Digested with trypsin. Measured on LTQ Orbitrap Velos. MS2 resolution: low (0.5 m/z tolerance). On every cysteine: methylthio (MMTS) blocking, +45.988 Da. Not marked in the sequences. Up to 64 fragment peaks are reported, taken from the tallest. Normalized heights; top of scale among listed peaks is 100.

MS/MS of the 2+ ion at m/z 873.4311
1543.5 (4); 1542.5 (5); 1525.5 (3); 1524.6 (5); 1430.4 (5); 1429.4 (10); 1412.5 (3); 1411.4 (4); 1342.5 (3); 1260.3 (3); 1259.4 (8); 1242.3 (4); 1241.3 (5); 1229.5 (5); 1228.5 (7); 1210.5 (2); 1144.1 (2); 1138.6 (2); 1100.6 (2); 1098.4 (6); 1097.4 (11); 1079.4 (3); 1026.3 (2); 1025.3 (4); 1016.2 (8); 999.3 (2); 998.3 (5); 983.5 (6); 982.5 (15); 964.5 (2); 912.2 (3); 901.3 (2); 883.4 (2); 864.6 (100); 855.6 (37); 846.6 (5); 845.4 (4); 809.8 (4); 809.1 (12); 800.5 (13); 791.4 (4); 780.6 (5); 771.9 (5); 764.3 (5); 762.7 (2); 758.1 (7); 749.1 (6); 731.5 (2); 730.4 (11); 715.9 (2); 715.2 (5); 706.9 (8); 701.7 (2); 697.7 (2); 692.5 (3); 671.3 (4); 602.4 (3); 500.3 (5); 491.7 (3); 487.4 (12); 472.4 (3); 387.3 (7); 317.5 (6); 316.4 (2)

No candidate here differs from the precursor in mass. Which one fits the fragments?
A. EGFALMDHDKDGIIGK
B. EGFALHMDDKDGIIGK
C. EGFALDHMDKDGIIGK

Option: A; peptide: EGFALMDHDKDGIIGK.

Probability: 0.99
Fragment annotation:
  864.6 parent-H2O^2+
  982.5 y9
  809.1 y15^2+
  487.4 y5
  730.4 y7
  1097.4 y10
  1429.4 b13
  1259.4 b11
  1016.2 b9
  1228.5 y11
  983.5 y9 isotope
  1098.4 y10 isotope
  764.3 b7
  1524.6 b14-H2O
  998.3 b9-H2O
  500.3 b5-H2O
  1430.4 b13 isotope
  1241.3 b11-H2O
  1229.5 y11 isotope
  1411.4 b13-H2O
  671.3 y12^2+
  845.4 y8
  491.7 y9^2+
  1260.3 b11 isotope
  602.4 y6
  1525.5 b14-H2O isotope
  1079.4 y10-H2O
  731.5 y7 isotope
  964.5 y9-H2O
  883.4 b8-H2O
  901.3 b8
  999.3 b9-H2O isotope
  1210.5 y11-H2O